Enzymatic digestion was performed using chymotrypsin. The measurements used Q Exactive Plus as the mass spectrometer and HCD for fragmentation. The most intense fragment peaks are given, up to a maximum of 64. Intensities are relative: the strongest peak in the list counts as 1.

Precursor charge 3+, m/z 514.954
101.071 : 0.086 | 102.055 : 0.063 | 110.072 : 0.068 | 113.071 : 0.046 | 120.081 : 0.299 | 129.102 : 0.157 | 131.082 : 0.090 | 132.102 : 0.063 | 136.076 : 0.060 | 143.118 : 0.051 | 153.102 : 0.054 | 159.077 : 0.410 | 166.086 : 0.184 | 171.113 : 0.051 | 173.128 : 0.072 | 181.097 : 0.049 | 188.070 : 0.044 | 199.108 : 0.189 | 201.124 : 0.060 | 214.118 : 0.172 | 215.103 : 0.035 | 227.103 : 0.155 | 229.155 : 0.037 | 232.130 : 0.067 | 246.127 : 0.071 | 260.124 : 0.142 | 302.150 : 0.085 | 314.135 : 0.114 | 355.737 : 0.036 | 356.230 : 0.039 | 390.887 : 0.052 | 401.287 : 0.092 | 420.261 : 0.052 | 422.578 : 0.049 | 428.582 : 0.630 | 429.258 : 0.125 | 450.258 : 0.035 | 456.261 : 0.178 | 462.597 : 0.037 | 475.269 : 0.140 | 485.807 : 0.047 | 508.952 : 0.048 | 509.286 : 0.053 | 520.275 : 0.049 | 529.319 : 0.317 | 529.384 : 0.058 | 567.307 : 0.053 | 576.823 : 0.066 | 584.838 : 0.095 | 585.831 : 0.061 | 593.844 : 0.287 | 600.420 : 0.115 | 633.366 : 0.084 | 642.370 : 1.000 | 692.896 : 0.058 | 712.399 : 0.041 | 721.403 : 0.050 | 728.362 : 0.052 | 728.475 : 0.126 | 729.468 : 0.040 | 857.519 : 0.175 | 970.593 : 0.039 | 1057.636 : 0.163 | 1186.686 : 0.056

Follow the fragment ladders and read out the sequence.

From precursor m/z 514.954 and charge 3+, the neutral mass comes to 1541.840 Da.

The y series goes from the C-terminus, and its starting value is water plus a proton (19.018):
y1 132.102: +113.084 = L/I
y3 401.287: +269.185 = a gap, perhaps L/I + R
y4 529.384: +128.097 = K
y5 600.420: +71.036 = A
y6 728.475: +128.055 = Q
y7 857.519: +129.044 = E
y8 970.593: +113.074 = L/I
y9 1057.636: +87.043 = S
y10 1186.686: +129.050 = E
From the last y ion to the intact peptide (MH+): 356.16 = an unresolved gap

b ladder, starting at 1.007 for a proton, read from the N-terminus:
b2 159.077: +158.070 = a gap, perhaps A + S, or G + T
b3 260.124: +101.047 = T

The complement of y 1186.686 lies 97.04 from b 260.124: P

These singly charged ions give only part of the sequence: [158.070]TPESLEQAK[269.185]L. Any L could be I.

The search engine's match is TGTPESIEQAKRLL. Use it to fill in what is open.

158.070 = TG (calculated 158.069)
269.185 = RL (calculated 269.185)
Calculated mass 1541.841 Da; observed 1541.840 Da.

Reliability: near certain
Peak labels: immonium Q (101.071) | immonium E (102.055) | a2 (131.082) | y1 (132.102) | b2 (159.077) | int(TP-CO) (171.113) | int(SI-CO) (173.128) | int(TP-H2O) (181.097) | int(TP) (199.108) | int(SI) (201.124) | int(PE) (227.103) | a3 (232.130) | b3 (260.124) | int(PES) (314.135) | y6-NH3++ (356.230) | y3 (401.287) | y7-H2O++ (420.261) | y11+++ (428.582) | y7++ (429.258) | y8++ (485.807) | prec-H2O+++ (508.952) | prec-NH3+++ (509.286) | y9++ (529.319) | y4 (529.384) | y10-H2O++ (584.838) | y10++ (593.844) | y5 (600.420) | y11-H2O++ (633.366) | y11++ (642.370) | y12++ (692.896) | y13-H2O++ (712.399) | y13++ (721.403) | y6 (728.475) | y7 (857.519) | y8 (970.593) | y9 (1057.636) | y10 (1186.686)